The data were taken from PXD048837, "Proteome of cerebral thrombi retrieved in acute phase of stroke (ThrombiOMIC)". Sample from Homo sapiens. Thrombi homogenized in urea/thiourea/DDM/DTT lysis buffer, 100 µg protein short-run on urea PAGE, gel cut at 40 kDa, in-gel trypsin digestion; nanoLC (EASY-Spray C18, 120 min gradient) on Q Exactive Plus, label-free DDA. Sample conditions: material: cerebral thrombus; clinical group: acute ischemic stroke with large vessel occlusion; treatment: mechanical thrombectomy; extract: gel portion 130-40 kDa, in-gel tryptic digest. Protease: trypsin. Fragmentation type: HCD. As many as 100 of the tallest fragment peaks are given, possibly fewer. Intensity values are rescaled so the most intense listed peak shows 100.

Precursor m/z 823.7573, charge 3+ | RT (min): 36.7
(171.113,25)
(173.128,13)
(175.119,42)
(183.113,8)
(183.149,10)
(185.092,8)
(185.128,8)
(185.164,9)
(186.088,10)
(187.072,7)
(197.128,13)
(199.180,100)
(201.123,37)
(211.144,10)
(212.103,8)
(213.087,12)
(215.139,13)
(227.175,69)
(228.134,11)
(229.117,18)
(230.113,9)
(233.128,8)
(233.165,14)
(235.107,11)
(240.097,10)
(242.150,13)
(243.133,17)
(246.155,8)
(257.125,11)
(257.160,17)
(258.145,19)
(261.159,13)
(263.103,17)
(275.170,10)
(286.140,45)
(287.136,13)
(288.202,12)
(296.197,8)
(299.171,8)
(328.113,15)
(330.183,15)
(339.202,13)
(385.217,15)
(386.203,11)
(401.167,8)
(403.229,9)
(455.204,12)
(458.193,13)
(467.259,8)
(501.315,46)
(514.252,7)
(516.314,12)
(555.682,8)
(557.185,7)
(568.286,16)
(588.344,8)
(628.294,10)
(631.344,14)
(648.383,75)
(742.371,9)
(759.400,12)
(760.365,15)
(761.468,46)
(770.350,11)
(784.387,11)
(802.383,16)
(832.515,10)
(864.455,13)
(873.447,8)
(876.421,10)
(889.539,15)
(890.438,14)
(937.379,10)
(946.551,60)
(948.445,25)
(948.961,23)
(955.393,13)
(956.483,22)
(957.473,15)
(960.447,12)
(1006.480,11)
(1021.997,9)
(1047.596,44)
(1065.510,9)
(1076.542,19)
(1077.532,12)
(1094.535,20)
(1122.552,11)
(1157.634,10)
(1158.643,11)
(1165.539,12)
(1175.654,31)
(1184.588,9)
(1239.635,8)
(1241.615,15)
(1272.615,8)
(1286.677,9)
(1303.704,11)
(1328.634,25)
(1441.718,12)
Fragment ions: 275.17 (y(2)), 403.23 (y(3)), 516.31 (y(4)), 631.34 (y(5)), 759.40 (y(6)), 890.44 (y(7)), 1094.54 (y(9)), 1241.62 (y(10)), 1328.63 (y(11)), 1441.72 (y(12)), 948.45 (y(16)++), 1022.00 (y(17)++), 1065.51 (y(18)++), 227.18 (b(2)), 257.16 (y(2)-H2O), 258.15 (y(2)-NH3), 385.22 (y(3)-H2O), 386.20 (y(3)-NH3), 742.37 (y(6)-NH3), 199.18 (a(2)), 455.20 (int PYGH), 568.29 (int PYGHL)
Plausible peptides:
1. LLLSFPYGHLSFGFMQDLQQK (prob. 99%)
Modifications: none; Formula: C117H173N27O30S; Precursor error: -2.5 ppm; Share of listed intensity explained: 27%; Protein match: Macrosialin (CD68, P34810); Location: 214-234; Observed mass: 2468.250 Da; Peptide ends: one end was not made by the enzyme; Stretches of unproven order: P6-H9, G13-F14, Q20-K21